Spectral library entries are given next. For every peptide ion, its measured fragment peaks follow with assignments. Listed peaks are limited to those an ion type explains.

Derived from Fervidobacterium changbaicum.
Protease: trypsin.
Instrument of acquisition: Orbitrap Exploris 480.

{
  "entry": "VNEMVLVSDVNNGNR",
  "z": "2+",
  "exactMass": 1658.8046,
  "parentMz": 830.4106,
  "data": [[1087.547, 100, "y10"], [875.396, 77, "y8"], [974.463, 69, "y9"], [343.161, 48, "b3"], [1186.623, 35, "y11"], [175.118, 30, "y1"], [214.118, 25, "b2"], [474.201, 25, "b4"], [673.338, 24, "y6"], [244.094, 21, "int. NE"], [788.363, 19, "y7"], [375.132, 16, "int. NEM"], [1317.667, 16, "y12"], [457.177, 13, "b4-NH3"], [573.272, 11, "b5"]]
}
ID confidence: confident